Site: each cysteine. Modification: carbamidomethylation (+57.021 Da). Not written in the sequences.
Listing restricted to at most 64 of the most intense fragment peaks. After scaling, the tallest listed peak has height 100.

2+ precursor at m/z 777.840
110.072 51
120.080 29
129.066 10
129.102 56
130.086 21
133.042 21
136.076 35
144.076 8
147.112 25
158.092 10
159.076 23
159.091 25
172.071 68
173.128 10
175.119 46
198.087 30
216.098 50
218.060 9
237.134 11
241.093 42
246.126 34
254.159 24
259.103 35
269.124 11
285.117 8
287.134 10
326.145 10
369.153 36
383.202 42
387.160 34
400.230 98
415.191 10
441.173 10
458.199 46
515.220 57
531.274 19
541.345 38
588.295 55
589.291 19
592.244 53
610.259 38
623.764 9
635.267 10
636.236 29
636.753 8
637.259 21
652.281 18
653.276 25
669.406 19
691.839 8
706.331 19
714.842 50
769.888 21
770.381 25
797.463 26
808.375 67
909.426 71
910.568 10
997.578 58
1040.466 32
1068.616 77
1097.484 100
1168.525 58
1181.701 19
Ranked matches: {"(+43.01)-GASQAGMTGYGMPRQ": "almost certain, 99%"}
Modifications: carbamylation on the N-terminus
Elemental formula: C62H99N21O22S2
Order not fixed by the main ion series: G1-A2, G9-Y10, P13-Q15
Fragment matches: y3 +PRQ = 400.23 | y4 +M = 531.27 | y5 +G = 588.30 | y7 +GY = 808.38 | y8 +T = 909.43 | y9 +M = 1040.47 | y10 +G = 1097.48 | y11 +A = 1168.53 | b2 +(+43.01)-GA = 172.07 | b3 +S = 259.10 | b4 +Q = 387.16 | b5 +A = 458.20 | b6 +G = 515.22 | y1-H2O = 129.07 | y3-NH3 = 383.20 | b3-H2O = 241.09 | b4-H2O = 369.15 | b5-NH3 = 441.17 | a2 = 144.08 | internal AS = 159.08 | internal SQ-H2O = 198.09 | internal SQ = 216.10 | internal PR = 254.16 | internal ASQ-H2O = 269.12 | internal ASQ = 287.13 | Imm-Y = 136.08

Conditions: Sampled organism(s): Homo sapiens. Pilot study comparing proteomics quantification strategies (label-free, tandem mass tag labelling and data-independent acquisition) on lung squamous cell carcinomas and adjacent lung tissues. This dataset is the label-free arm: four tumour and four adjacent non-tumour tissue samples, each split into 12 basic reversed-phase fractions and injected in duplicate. The sample: material: lung tissue; clinical group: lung squamous cell carcinoma tumor; method: label-free LC-MS/MS, Q Exactive, basic reversed-phase fractionation; fraction: bRPLC fraction 10. Fragmentation was carried out by HCD.